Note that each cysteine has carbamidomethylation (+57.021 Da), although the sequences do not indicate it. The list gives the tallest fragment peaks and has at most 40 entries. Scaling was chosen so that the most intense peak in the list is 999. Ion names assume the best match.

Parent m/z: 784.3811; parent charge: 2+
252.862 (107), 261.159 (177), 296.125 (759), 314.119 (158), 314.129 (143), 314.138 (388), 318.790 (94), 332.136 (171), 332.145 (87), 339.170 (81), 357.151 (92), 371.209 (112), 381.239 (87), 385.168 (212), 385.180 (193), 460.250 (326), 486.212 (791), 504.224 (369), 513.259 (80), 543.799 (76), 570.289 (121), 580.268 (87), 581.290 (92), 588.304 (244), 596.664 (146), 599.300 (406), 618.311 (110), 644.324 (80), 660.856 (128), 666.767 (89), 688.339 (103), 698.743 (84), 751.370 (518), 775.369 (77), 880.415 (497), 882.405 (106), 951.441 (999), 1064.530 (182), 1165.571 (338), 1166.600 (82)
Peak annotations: y(8) = 951.44, b(5)-H2O = 486.21, y(6) = 751.37, y(7) = 880.42, b(6)-H2O = 599.30, b(3)-H2O = 314.14, b(5) = 504.22, y(10) = 1165.57, y(4) = 460.25, y(5) = 588.30, b(4)-H2O = 385.17, y(9) = 1064.53, y(2) = 261.16, b(7) = 688.34, b(3) = 332.15, parent-H2O++ = 775.37
Likeliest peptide: [+42.0106]-STTATIAEYQAQNK
Certainty: 0.99
Lower-ranked matches: none
Mods: acetylation on the N-terminus
Molecular formula: C66H106N18O26
Theoretical neutral mass: 1566.7526 Da
Explained intensity: 64%
Backbone bonds with an ion: 9 of 13
From protein: Motile sperm domain containing 2 (MOSPD2, A0AAA9T770)
Protein positions: 2-15
Protein's organism: Bos taurus
Stretches of unproven order: S1-T3, A11-Q12, N13-K14

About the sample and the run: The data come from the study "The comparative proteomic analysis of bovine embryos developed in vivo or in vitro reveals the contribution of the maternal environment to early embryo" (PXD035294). Species of origin: Bos taurus. Conditions of this sample: material: pool of 4 embryos; time: 4-6 cell stage. Protease for the digest: trypsin. The mass spectrometer used for acquisition was timsTOF.